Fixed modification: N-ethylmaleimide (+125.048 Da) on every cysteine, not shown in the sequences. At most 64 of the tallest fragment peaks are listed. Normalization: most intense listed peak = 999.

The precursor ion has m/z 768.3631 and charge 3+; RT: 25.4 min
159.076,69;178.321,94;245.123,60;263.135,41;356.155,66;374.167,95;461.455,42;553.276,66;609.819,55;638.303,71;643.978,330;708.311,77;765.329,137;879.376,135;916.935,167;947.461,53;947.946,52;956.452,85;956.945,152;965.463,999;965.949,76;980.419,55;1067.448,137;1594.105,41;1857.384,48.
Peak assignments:
159.076 → b2
245.123 → y2-NH3
356.155 → b4-H2O
374.167 → b4
553.276 → b11-H2O 2+
609.819 → b12-H2O 2+
708.311 → y8
765.329 → y9
879.376 → y10
916.935 → y19 2+
956.452 → y20-H2O 2+
956.945 → y20-NH3 2+
965.463 → y20 2+
980.419 → y11
1067.448 → y12
Assignment: TGSQPPSRQPSISTNGGGGGSMSR
Posterior probability: 0.90
Lower-ranked matches: none
Elemental formula: C90H151N33O36S | Mass error: -2.0 ppm | Bonds covered: 8 of 23 | Neutral mass: 2302.067 Da

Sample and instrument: Species listed for the study: Yarrowia lipolytica and Rhodotorula toruloides. The sample: strain: IFO0880; material: cells; method: label-free data-dependent acquisition, Orbitrap Fusion Lumos. The sample was digested using trypsin. Fragmentation was done with HCD.